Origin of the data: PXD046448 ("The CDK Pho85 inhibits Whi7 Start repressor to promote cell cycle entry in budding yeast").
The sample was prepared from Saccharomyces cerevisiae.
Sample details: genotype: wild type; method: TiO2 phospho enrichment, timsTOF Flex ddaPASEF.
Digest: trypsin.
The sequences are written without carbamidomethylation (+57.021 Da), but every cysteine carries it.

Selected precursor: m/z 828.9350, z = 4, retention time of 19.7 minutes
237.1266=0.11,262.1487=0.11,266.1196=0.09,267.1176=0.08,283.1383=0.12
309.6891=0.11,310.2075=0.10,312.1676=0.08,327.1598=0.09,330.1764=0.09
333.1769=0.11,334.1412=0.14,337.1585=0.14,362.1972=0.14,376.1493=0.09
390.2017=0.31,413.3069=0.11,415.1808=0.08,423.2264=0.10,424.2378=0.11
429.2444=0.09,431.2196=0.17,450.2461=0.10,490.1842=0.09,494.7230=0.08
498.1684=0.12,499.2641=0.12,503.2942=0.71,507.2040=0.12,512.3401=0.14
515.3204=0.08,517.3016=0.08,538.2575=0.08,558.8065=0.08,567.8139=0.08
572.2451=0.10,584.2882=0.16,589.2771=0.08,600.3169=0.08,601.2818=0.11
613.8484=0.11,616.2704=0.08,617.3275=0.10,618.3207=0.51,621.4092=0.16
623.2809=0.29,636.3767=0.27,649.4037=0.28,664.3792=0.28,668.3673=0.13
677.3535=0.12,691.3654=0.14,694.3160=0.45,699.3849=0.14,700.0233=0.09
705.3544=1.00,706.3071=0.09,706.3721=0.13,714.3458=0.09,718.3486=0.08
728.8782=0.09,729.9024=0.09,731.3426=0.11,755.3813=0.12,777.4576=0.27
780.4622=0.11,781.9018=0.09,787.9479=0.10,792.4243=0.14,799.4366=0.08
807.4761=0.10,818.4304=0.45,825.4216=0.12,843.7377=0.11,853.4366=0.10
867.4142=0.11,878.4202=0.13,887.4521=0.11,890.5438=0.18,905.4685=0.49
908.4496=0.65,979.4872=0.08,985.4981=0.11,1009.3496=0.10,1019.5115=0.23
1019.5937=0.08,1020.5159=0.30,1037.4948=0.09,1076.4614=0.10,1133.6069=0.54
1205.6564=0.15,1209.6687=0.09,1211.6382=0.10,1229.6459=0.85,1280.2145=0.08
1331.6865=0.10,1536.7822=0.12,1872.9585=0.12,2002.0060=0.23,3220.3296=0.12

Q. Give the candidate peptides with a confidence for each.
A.
1. LITIAHQIEDAFDSVSNKTPINSISDLQSR - 99%

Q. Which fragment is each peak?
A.
| m/z | ion |
|---|---|
| 262.1487 | y2 |
| 310.2075 | b3-H2O |
| 312.1676 | internal SNK-H2O |
| 330.1764 | internal SNK |
| 334.1412 | internal DAF |
| 429.2444 | internal VSNK |
| 450.2461 | internal IAHQ |
| 503.2942 | y4 |
| 512.3401 | b5 |
| 558.8065 | b10-H2O^2 |
| 567.8139 | b10^2 |
| 600.3169 | y5-H2O |
| 618.3207 | y5 |
| 621.4092 | a6 |
| 649.4037 | b6 |
| 705.3544 | y6 |
| 729.9024 | y13^2 |
| 777.4576 | b7 |
| 818.4304 | y7 |
| 887.4521 | y8-H2O |
| 890.5438 | b8 |
| 905.4685 | y8 |
| 1019.5115 | y9 |
| 1019.5937 | b9 |
| 1020.5159 | y9 13C |
| 1205.6564 | b11 |
| 1211.6382 | y11-H2O |
| 1229.6459 | y11 |
| 1536.7822 | b14-H2O |

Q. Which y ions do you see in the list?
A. y2, y4, y5, y6, y7, y8, y9, y11 and y13.

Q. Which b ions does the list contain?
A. b5, b6, b7, b8, b9, b10 and b11.